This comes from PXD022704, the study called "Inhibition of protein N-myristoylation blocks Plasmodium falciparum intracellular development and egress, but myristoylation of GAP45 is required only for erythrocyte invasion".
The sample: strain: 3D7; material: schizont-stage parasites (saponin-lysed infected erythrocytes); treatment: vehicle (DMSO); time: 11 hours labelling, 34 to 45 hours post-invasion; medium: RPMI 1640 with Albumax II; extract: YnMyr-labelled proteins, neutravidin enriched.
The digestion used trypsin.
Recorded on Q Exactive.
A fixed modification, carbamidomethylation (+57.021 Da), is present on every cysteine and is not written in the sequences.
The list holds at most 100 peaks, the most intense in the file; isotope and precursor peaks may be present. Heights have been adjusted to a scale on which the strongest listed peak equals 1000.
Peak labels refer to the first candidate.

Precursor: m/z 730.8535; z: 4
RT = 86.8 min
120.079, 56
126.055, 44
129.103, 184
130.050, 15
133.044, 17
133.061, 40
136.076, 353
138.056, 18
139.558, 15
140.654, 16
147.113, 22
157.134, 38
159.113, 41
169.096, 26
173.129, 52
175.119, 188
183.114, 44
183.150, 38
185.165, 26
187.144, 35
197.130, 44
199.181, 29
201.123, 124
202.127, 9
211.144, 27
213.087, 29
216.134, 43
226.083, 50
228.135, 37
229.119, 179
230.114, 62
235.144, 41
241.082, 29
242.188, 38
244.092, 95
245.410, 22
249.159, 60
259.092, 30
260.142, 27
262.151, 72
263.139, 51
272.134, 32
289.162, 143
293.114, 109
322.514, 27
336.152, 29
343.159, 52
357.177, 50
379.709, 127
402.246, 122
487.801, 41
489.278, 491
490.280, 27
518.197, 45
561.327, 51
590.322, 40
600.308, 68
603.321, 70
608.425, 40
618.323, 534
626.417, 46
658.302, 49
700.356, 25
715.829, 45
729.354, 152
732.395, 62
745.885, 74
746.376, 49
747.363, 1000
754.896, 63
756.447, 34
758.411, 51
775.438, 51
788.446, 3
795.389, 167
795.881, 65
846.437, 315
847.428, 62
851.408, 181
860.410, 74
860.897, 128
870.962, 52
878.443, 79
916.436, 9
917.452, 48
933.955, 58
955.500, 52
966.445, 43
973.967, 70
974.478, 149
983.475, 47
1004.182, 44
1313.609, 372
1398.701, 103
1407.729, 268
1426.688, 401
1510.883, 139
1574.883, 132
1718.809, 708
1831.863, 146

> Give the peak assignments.
y1 +R = 175.119 | y2 +N = 289.162 | y3 +L = 402.246 | y4 +S = 489.278 | y5 +E = 618.323 | y6 +E = 747.363 | y7 +V = 846.437 | y8 +Q = 974.478 | b2 +SK = 216.134 | b11 = 1313.609 | b12 +I = 1426.688 | b13++ +Y = 795.389 | b14 +E = 1718.809 | b15 +L = 1831.863 | b15++ = 916.436 | b16++ +D = 973.967 | y2-NH3 = 272.134 | y5-H2O = 600.308 | b14-NH3++ = 851.408 | a12 = 1398.701 | internal-SL-CO = 173.129 | internal-SL-H2O = 183.114 | internal-SL = 201.123 | internal-NI = 228.135 | internal-ID = 229.119 | internal-EE-H2O = 241.082 | internal-KI = 242.188 | internal-DQ = 244.092 | internal-EE = 259.092 | internal-YE = 293.114 | internal-IDN = 343.159 | internal-LDQ = 357.177 | imm F = 120.079 | imm Y = 136.076 | internal-SL isotope = 202.127 | y4 isotope = 490.280

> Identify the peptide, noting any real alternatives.
  SKIDNFLEHDNIYELDQVEESLNR - almost certain

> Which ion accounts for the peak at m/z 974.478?
Identity of m/z 974.478: y8 - the last 8 residues (QVEESLNR), charge 1+.

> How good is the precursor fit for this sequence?
The calculated m/z equals 730.8544; accordingly, the error equals -1.3 ppm.